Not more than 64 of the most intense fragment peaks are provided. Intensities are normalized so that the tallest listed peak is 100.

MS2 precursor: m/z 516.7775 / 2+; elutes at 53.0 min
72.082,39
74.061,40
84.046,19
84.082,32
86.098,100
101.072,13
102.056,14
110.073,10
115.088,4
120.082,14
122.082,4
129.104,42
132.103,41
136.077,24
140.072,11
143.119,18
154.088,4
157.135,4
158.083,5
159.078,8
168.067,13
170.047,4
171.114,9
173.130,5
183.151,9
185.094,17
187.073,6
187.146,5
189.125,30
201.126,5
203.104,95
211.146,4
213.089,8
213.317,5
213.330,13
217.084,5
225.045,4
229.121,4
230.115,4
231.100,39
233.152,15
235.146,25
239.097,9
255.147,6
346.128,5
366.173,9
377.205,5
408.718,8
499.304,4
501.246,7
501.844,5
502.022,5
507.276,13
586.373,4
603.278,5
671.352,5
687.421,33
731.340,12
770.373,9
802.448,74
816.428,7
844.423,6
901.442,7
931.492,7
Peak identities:
ion	m/z
a1	74.06
Imm-E-18	84.05
Imm-L/I	86.10
Imm-Q	101.07
Imm-E	102.06
y1	132.10
y2-18	171.11
y2	189.13
a2	203.10
b2-18	213.09
int(DT)	217.08
b2	231.10
b3	346.13
b6^2+	366.17
int(TRQL)	499.30
int(DTRQ)	501.25
y5	586.37
b5	603.28
y6	687.42
b6	731.34
y7	802.45
a7	816.43
b7	844.42
b8	901.44
y8	931.49
Candidate: TEDTRQLGL (99%)
Modifications: none; Chemical formula: C42H73N13O17; Monoisotopic mass: 1031.5247 Da; Mass error: +15.2 ppm; Explained intensity: 58%; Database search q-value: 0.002; Protein: U6 snRNA-associated Sm-like protein LSm7 (LSM7, Q9UK45); Protein positions: 65-73; Neutral mass: 1031.540 Da; Order not fixed by the main ion series: none

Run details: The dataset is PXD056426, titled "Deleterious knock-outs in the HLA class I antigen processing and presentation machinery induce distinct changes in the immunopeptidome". Taxonomy: Homo sapiens. HLA-I complexes immunoprecipitated with cross-linked W6/32 antibody from 10^8 cells, C18 desalting, iRT spike-in; Easy-nLC 1200 with 450 mm C18 column, 120 min gradient, Q Exactive HF-X, DDA Top20 and DIA. Conditions of this sample: strain: HAP1; material: cultured cells; extract: HLA class I immunopeptides (W6/32 immunoprecipitation). A protease was not used on the sample before the peptides were measured. Ions fragmented via HCD.